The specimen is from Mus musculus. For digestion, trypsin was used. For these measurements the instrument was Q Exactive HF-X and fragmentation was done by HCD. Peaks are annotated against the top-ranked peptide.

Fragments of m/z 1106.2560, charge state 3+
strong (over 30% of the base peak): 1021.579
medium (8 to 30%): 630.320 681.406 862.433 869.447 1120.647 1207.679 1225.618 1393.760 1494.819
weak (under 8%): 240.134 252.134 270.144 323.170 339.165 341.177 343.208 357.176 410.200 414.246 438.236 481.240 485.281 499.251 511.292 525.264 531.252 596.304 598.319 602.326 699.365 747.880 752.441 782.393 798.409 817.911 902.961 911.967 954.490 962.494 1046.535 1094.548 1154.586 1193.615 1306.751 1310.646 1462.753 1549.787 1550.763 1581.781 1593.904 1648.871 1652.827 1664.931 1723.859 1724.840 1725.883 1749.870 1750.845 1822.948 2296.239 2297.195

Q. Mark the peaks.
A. 343.208 is y3 +PAR | 414.246 is y4 +A | 485.281 is y5 +A | 681.406 is y7 +PV | 752.441 is y8 +A | 1021.579 is y11 +PAT | 511.292 is y11++ | 1120.647 is y12 +V | 1207.679 is y13 +S | 1306.751 is y14 +V | 1494.819 is y16 +TS | 1593.904 is y17 +V | 1664.931 is y18 +A | 531.252 is b5 | 630.320 is b6 +V | 798.409 is b8 +PA | 869.447 is b9 +A | 1154.586 is b12 +PTS | 1225.618 is b13 +A | 747.880 is b16++ +PAT | 1581.781 is b17 +S | 1652.827 is b18 +A | 1723.859 is b19 +A | 862.433 is b19++ | 911.967 is b20++ +V | 962.494 is b21++ +T | 782.393 is b17-H2O++ | 817.911 is b18-H2O++ | 902.961 is b20-H2O++ | 1046.535 is b23-H2O++ | 602.326 is a6 | 240.134 is internal PAA | 252.134 is internal APT-H2O | 270.144 is internal APT | 357.176 is internal APTS | 438.236 is internal PAAPT | 499.251 is internal PATSAA | 525.264 is internal PAAPTS

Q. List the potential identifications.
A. RESASVPAAPTSAPATSAAVTSVSVPATAPVAAPAR
Posterior probability: 0.99
Runners-up: nothing close

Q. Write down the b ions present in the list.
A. b5, b6, b8, b9, b12, b13, b16, b17, b18, b19, b20 and b21.

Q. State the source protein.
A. N-myc proto-oncogene protein (Mycn, P03966), residues 201 to 236.